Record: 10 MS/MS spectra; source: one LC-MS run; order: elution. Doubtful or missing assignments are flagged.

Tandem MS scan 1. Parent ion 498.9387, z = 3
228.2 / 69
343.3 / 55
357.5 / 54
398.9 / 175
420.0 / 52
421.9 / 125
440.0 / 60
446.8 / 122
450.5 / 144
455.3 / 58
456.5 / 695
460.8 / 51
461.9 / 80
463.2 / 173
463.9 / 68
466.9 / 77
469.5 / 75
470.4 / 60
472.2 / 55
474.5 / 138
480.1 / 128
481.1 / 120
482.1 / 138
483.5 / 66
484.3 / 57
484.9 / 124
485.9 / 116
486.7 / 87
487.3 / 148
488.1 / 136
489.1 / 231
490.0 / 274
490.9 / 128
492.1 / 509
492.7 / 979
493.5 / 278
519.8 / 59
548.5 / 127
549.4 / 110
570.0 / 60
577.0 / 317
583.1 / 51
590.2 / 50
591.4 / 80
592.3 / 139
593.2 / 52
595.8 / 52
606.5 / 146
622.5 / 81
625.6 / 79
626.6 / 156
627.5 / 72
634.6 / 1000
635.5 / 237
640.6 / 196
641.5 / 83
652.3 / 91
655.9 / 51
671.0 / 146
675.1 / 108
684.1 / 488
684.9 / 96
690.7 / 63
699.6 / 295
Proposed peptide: QSGGVPTAVQNLAPR
Chance of being right: 0.60
Runners-up: something unlisted, probability 0.40
Matched peaks: 343.3 [y3] | 456.5 [y4] | 640.6 [y13 2+] | 684.1 [y14 2+] | 463.2 [b10 2+] | 577.0 [b12 2+]

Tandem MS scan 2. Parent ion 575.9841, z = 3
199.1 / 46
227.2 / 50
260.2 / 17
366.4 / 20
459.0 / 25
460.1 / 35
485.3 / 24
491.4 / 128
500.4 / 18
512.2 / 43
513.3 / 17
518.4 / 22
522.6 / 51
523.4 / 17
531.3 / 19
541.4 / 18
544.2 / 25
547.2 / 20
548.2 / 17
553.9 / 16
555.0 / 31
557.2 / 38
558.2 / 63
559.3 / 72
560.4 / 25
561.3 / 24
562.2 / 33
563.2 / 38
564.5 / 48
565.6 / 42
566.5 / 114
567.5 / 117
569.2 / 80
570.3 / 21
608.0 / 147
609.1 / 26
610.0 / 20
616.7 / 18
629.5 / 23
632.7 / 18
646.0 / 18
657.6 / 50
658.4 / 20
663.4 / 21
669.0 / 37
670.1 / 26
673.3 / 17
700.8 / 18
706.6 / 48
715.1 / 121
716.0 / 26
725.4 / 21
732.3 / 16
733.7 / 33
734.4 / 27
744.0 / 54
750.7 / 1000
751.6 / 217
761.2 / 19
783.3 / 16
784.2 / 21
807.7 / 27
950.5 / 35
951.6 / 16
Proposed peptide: LIADVAPSAIREN[+0.9840]DIK
Chance of being right: 0.85
Runners-up: something unlisted, probability 0.15
Matched peaks: 608.0 [y11 2+] | 715.1 [y13 2+] | 750.7 [y14 2+] | 227.2 [b2] | 512.2 [b5] | 199.1 [a2] | 513.3 [b5 iso1]

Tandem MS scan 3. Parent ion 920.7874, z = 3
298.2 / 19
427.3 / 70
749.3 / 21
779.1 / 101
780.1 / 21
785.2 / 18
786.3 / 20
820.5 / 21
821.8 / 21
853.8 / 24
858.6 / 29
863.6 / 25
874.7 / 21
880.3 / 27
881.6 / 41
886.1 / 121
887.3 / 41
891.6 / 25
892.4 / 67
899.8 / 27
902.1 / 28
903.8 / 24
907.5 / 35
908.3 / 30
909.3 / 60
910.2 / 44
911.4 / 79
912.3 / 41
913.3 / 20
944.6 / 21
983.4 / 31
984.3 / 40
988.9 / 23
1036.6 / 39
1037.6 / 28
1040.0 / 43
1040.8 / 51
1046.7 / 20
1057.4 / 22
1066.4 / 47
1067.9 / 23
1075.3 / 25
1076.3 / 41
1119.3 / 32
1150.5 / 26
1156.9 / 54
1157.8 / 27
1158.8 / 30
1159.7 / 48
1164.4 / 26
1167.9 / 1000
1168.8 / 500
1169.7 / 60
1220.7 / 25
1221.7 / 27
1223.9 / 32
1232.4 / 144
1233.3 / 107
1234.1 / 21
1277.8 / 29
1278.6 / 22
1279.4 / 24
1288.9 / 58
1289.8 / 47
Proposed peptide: SPIEPSALEPAYYQGVYSRPVLNTS and a sodium ion in place of a proton (+21.982 Da), position not fixed by the fragments
Chance of being right: 0.90
Matched peaks: 786.3 [y7] | 1036.6 [y9] | 983.4 [y17 2+] | 1040.0 [y18 2+] | 1119.3 [y20 2+] | 1167.9 [y21 2+] | 1232.4 [y22 2+] | 298.2 [b3] | 427.3 [b4] | 1220.7 [b22 2+] | 1037.6 [y9 iso1]

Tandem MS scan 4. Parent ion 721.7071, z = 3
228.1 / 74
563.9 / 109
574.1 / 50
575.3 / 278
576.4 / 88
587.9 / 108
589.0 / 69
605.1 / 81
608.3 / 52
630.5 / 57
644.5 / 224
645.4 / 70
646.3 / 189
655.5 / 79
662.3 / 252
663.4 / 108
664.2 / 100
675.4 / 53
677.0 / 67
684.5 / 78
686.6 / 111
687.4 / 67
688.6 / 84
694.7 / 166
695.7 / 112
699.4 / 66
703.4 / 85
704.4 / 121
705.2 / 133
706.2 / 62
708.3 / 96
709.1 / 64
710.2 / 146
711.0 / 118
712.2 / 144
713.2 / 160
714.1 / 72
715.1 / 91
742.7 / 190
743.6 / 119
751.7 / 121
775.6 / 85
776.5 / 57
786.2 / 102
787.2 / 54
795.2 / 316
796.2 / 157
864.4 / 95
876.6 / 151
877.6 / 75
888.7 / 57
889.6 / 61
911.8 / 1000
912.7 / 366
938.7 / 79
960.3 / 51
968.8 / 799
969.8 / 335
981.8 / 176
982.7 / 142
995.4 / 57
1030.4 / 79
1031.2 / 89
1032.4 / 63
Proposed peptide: NLNPEDIDQLITISGMVIR with a sodium ion in place of a proton (+21.982 Da); the site is not settled
Chance of being right: 0.40
Runners-up: something unlisted, probability 0.60
Matched peaks: 575.3 [y5] | 662.3 [y6] | 775.6 [y7] | 876.6 [y8] | 684.5 [y12 2+] | 911.8 [y16 2+] | 968.8 [y17 2+] | 228.1 [b2] | 587.9 [b10 2+] | 644.5 [b11 2+] | 694.7 [b12 2+] | 751.7 [b13 2+] | 795.2 [b14 2+] | 938.7 [b17 2+] | 675.4 [y12-H2O 2+] | 576.4 [y5 iso1] | 663.4 [y6 iso1] | 877.6 [y8 iso1]

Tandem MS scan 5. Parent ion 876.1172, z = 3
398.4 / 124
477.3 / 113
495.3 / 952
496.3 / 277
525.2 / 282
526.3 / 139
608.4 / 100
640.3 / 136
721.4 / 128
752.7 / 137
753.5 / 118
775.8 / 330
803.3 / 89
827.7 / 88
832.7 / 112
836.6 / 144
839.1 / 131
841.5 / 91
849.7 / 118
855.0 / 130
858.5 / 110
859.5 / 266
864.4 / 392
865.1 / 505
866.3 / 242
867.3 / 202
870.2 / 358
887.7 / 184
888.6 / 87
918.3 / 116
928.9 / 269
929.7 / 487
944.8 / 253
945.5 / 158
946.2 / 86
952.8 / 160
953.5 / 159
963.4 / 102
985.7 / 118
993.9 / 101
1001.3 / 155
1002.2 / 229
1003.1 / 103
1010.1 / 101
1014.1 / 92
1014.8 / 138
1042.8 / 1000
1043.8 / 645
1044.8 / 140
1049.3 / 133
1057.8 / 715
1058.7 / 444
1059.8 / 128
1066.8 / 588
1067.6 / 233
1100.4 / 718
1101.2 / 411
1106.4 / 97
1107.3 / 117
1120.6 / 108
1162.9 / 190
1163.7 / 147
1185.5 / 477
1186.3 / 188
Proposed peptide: QEGLDGGLPEEVLFGNLDLLPPPGK + a sodium ion in place of a proton (+21.982 Da) (site open)
Chance of being right: 0.90
Matched peaks: 398.4 [y4] | 495.3 [y5] | 608.4 [y6] | 721.4 [y7] | 836.6 [y8] | 1120.6 [y11] | 928.9 [y17 2+] | 985.7 [y18 2+] | 1014.1 [y19 2+] | 1042.8 [y20 2+] | 1100.4 [y21 2+] | 1185.5 [y23 2+] | 953.5 [b18 2+] | 1010.1 [b19 2+] | 1066.8 [b20 2+] | 477.3 [y5-H2O] | 525.2 [b5-H2O] | 640.3 [b7-NH3] | 1057.8 [b20-H2O 2+] | 870.2 [precursor-H2O 3+] | 496.3 [y5 iso1]

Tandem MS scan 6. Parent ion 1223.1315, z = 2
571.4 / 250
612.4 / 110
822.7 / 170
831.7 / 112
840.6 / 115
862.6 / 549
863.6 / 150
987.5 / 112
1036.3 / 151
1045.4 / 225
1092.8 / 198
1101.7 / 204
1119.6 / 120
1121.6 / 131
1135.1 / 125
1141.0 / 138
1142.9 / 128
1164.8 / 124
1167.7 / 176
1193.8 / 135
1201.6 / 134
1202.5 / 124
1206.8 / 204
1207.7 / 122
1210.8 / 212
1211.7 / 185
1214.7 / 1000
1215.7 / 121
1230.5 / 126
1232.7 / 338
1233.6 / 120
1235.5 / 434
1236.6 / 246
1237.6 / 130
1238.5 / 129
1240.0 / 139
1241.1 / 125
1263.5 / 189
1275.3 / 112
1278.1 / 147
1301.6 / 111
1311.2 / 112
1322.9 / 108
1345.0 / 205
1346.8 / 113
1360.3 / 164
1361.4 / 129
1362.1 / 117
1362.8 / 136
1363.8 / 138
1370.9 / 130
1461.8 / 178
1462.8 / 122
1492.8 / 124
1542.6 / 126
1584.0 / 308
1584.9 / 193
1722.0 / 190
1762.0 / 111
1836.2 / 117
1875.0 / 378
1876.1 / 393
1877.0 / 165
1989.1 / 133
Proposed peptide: NLEALALDLMEPEQAVDLTLPK + a sodium ion in place of a proton (+21.982 Da) (site open)
Chance of being right: 0.40
Runners-up: something unlisted, probability 0.60
Matched peaks: 571.4 [y5] | 1210.8 [y11] | 1492.8 [y13] | 1045.4 [y19 2+] | 612.4 [b6] | 840.6 [b8] | 1235.5 [b11] | 1461.8 [b13] | 1875.0 [b17] | 1211.7 [y11 iso1] | 1236.6 [b11 iso1] | 1462.8 [b13 iso1] | 1876.1 [b17 iso1]

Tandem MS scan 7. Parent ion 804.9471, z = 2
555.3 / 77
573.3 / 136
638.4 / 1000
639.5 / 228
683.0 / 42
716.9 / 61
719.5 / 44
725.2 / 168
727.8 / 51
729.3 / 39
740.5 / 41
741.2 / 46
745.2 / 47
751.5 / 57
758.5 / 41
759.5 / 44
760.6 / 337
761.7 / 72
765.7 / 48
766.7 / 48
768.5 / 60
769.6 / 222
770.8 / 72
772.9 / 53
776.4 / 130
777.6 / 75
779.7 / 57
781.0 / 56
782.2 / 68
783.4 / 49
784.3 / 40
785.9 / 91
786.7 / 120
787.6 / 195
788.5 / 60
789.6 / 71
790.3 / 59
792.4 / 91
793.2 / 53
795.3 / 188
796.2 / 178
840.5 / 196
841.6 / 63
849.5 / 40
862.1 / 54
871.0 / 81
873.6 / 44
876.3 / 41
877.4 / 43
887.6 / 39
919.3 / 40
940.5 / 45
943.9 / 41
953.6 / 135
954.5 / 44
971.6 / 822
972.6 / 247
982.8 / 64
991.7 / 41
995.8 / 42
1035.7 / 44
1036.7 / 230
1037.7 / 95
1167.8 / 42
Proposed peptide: ALLGSMPGLMPPGLLAA
Chance of being right: 0.85
Runners-up: something unlisted, probability 0.15
Matched peaks: 638.4 [y7] | 769.6 [y8] | 1036.7 [y11] | 1167.8 [y12] | 573.3 [b6] | 840.5 [b9] | 971.6 [b10] | 555.3 [b6-H2O] | 953.6 [b10-H2O] | 639.5 [y7 iso1] | 770.8 [y8 iso1] | 841.6 [b9 iso1] | 954.5 [b10-H2O iso1] | 972.6 [b10 iso1] | 1037.7 [y11 iso1]

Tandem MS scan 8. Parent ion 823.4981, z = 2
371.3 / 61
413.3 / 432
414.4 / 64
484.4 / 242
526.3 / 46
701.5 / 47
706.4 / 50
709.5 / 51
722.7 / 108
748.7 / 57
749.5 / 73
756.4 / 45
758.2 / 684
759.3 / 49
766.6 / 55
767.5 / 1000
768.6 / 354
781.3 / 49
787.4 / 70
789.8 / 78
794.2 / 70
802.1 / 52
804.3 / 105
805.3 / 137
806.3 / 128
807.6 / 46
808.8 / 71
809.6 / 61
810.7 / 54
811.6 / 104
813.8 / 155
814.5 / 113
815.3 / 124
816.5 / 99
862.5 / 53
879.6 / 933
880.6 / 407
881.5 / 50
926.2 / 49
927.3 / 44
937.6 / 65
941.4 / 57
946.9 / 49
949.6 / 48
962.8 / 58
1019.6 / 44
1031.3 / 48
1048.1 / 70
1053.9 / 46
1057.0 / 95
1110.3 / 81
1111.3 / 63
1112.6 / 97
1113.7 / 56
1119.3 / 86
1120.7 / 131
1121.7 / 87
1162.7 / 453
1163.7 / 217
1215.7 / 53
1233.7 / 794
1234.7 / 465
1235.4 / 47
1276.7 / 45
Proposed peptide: ISGLLPQGLPGSIPLAL
Chance of being right: 0.90
Matched peaks: 413.3 [y4] | 526.3 [y5] | 767.5 [y8] | 880.6 [y9] | 937.6 [y10] | 1162.7 [y12] | 371.3 [b4] | 484.4 [b5] | 709.5 [b7] | 766.6 [b8] | 879.6 [b9] | 1120.7 [b12] | 1233.7 [b13] | 1215.7 [b13-H2O] | 814.5 [precursor-H2O 2+] | 414.4 [y4 iso1] | 768.6 [y8 iso1] | 881.5 [y9 iso1] | 1121.7 [b12 iso1] | 1163.7 [y12 iso1] | 1234.7 [b13 iso1]

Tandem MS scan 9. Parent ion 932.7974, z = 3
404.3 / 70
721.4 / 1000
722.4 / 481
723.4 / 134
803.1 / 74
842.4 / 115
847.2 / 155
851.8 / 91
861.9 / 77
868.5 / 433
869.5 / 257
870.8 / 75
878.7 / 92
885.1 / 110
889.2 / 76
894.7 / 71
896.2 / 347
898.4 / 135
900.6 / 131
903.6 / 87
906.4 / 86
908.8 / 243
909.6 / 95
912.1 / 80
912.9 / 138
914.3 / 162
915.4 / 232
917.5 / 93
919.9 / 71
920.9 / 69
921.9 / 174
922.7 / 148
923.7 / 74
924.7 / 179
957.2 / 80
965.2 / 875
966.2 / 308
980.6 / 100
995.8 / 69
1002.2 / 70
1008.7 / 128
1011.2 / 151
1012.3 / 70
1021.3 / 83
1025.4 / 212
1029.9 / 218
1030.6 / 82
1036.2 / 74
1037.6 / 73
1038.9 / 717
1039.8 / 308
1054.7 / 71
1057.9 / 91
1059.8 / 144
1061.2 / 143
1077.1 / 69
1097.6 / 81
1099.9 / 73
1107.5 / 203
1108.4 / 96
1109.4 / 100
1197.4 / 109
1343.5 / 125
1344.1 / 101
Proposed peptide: SYAMQVNQPLQTVLNQLFPGYGN[+0.9840]GR
Chance of being right: 0.40
Runners-up: something unlisted, probability 0.60
Matched peaks: 404.3 [y4] | 721.4 [y7] | 868.5 [y8] | 1002.2 [y18 2+] | 908.8 [b16 2+] | 965.2 [b17 2+] | 1038.9 [b18 2+] | 1197.4 [b21 2+] | 722.4 [y7 iso1] | 869.5 [y8 iso1]

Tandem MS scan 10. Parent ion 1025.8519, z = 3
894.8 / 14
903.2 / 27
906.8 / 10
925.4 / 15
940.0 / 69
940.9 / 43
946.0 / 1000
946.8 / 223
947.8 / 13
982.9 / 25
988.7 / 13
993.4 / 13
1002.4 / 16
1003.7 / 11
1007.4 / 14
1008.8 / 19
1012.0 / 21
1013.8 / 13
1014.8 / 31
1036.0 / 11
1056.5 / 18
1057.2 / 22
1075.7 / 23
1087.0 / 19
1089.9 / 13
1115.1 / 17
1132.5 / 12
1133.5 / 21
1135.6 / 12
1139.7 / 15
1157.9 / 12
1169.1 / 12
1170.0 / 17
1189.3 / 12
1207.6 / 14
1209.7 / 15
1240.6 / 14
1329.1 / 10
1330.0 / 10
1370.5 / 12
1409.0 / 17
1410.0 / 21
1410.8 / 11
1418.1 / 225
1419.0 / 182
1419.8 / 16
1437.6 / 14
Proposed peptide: IQPGSQQADFLDALIVSMDVIQHETIGK and a sodium ion in place of a proton (+21.982 Da), position not fixed by the fragments
Chance of being right: 0.40
Runners-up: something unlisted, probability 0.60
Matched peaks: 946.0 [y17 2+] | 1133.5 [y20 2+] | 1418.1 [y26 2+]

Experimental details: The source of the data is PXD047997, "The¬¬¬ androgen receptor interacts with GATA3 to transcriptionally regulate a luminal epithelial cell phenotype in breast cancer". The biological material was derived from Homo sapiens. Experimental condition: material: breast cancer cell line chromatin; extract: chromatin immunoprecipitation (RIME). The proteins had been digested by trypsin. How were the spectra acquired? On LTQ Orbitrap Velos, using CID. The fragment scans are low resolution (about ±0.5 m/z).